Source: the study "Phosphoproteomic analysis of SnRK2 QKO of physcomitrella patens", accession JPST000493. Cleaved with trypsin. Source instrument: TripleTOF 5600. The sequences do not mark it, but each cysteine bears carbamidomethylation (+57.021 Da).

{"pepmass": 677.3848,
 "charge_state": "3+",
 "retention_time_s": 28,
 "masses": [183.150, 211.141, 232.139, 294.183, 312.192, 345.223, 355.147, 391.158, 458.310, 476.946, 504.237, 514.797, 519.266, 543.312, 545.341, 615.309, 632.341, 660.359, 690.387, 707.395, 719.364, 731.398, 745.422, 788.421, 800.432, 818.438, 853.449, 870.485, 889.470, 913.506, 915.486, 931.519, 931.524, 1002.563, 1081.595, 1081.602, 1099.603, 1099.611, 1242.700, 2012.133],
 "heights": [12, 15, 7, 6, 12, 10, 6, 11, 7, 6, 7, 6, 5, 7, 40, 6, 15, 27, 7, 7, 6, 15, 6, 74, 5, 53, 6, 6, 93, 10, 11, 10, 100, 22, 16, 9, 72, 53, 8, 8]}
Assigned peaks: y2 at 232.139; y3 at 345.223; y4 at 458.310; y5 at 545.341; y6 at 660.359; y7 at 731.398; y8 at 788.421; y9 at 889.470; y10 at 1002.563; y11 at 1099.611; b5 at 543.312; b6 at 690.387; b7 at 818.438; b8 at 931.524; b9++ at 514.797; b11 at 1242.700; y11-H2O at 1081.602; b7-H2O at 800.432; b8-H2O at 913.506; internal IP-CO at 183.150; internal IP at 211.141; internal PLT-H2O at 294.183; internal PLT at 312.192; internal DFQ at 391.158
Sequence: VSLKDFQIPLTGADSIIGR
Est. probability: 90%
Elemental formula: C91H152N24O28
Theoretical neutral mass: 2029.1208 Da
Mass error: +5.8 ppm
Matched intensity: 76%
Measured neutral mass: 2029.133 Da
Order not fixed by the main ion series: V1-D5, G18-R19